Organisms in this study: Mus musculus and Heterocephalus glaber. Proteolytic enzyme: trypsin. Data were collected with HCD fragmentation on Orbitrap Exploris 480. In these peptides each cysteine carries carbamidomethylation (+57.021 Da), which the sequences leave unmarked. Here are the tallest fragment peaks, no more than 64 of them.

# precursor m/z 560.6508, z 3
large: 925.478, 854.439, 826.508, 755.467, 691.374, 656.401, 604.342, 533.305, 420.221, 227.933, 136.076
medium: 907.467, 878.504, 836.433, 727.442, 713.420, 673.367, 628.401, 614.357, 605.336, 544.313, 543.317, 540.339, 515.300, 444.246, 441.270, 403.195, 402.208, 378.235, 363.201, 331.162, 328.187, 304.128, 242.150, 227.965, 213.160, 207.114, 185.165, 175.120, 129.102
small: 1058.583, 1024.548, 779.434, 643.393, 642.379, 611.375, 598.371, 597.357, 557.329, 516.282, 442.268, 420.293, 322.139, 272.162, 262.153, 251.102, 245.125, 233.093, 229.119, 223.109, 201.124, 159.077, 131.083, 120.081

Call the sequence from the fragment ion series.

From precursor m/z 560.6508 and charge 3+, the neutral mass comes to 1678.931 Da.

y ladder, read from the C-terminal end, beginning with water plus a proton (19.018):
y1 175.120: +156.102 = R
y2 262.153: +87.033 = S
y3 363.201: +101.048 = T
y4 420.221: +57.020 = G
y5 533.305: +113.084 = L/I
y6 604.342: +71.037 = A
y7 691.374: +87.032 = S
y8 854.439: +163.065 = Y
y9 925.478: +71.039 = A
y10 1024.548: +99.070 = V
End of the y ladder to MH+: 655.39 = residues left unassigned

The b ladder begins at 1.007 (a proton) and is read from the N-terminus:
b? 331.162: +330.155 = residues left unassigned
b? 444.246: +113.084 = L/I
b? 543.317: +99.071 = V
b? 656.401: +113.084 = L/I
b? 755.467: +99.066 = V
b? 826.508: +71.041 = A

What the steps support is <330.155>LVLVAYSALGTSR; they leave the rest open. Leu and Ile weigh the same, so both are written L.

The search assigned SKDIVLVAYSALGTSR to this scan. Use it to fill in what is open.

SKD weighs 330.154, for the gap of 330.155.
The peptide's calculated mass is 1678.925 Da.

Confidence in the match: 98%
Marked peaks: internal-SA-CO at 131.083 | Y immonium at 136.076 | internal-SA at 159.077 | y1 at 175.120 | internal-IV-CO at 185.165 | internal-DI-CO at 201.124 | internal-IV at 213.160 | internal-YS-CO at 223.109 | internal-DI at 229.119 | internal-YS-H2O at 233.093 | internal-ALG at 242.150 | y2-NH3 at 245.125 | internal-YS at 251.102 | y2 at 262.153 | b5²⁺ at 272.162 | internal-AYS-H2O at 304.128 | internal-AYS at 322.139 | internal-DIV at 328.187 | b3 at 331.162 | y3 at 363.201 | b7²⁺ at 378.235 | y4-H2O at 402.208 | y4-NH3 at 403.195 | y4 at 420.221 | internal-DIVL at 441.270 | b4 at 444.246 | y5-H2O at 515.300 | y5-NH3 at 516.282 | y5 at 533.305 | b5 at 543.317 | y6 at 604.342 | a6 at 628.401 | b6 at 656.401 | y7-H2O at 673.367 | y7 at 691.374 | b7 at 755.467 | b8 at 826.508 | y8-H2O at 836.433 | y8 at 854.439 | y9-H2O at 907.467 | y9 at 925.478 | y10 at 1024.548 | b10-H2O at 1058.583